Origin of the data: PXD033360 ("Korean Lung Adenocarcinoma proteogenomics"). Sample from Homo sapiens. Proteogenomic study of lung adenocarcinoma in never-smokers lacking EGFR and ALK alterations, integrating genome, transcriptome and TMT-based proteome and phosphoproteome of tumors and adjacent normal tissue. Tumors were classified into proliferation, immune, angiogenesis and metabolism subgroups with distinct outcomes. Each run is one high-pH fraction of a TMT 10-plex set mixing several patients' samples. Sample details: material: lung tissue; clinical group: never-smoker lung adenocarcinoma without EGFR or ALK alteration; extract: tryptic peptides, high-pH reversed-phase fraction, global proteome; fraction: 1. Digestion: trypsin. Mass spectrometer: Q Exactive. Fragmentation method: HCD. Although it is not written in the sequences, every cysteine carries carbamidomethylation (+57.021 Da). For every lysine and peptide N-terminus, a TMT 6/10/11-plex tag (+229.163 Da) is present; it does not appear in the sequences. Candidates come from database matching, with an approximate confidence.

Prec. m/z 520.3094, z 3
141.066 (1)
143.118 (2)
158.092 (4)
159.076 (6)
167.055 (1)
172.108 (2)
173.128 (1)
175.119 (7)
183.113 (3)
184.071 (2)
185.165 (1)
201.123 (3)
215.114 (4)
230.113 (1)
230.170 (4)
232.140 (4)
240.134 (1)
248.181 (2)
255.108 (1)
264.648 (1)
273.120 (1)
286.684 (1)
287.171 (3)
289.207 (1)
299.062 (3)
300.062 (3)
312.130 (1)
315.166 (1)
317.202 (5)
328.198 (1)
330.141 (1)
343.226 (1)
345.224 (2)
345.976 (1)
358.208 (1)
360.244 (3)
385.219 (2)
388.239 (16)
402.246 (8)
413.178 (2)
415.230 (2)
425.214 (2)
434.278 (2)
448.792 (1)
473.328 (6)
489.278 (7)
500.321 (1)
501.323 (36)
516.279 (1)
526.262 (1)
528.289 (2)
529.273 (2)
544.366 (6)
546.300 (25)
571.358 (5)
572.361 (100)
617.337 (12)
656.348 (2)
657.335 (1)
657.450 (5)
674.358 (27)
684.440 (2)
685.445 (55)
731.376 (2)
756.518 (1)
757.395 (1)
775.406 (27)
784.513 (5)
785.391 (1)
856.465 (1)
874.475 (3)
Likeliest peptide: SALALVTGAGSGIGR
ID confidence: secure
Modifications: only the fixed ones; Monoisotopic mass: 1557.9041 Da; Bond coverage: 14 of 14; Protein: (3R)-3-hydroxyacyl-CoA dehydrogenase (HSD17B8, Q92506); Protein positions: 11-25; Species: Homo sapiens; Measured neutral mass: 1557.906 Da; Residues the ladder does not order: none
Identified fragments: internal TG-18 (141.066) | y1-17 (158.092) | internal TG (159.076) | internal VT-28 (173.128) | y1 (175.119) | internal VT-18 (183.113) | internal VT (201.123) | y2-17 (215.114) | internal TGA (230.113) | cleaved tag (230.170) | y2 (232.140) | y6-18^2 (264.648) | internal GAGS (273.120) | a1 (289.207) | internal GSGI (315.166) | b1 (317.202) | y3-17 (328.198) | y3 (345.224) | a2 (360.244) | y4-17 (385.219) | b2 (388.239) | y4 (402.246) | a3 (473.328) | y5 (489.278) | b3 (501.323) | y6-18 (528.289) | y6-17 (529.273) | a4 (544.366) | y6 (546.300) | b4 (572.361) | y7 (617.337) | y8-18 (656.348) | y8-17 (657.335) | a5 (657.450) | y8 (674.358) | b5 (685.445) | a6 (756.518) | y9-18 (757.395) | y9 (775.406) | b6 (784.513) | y10-18 (856.465) | y10 (874.475)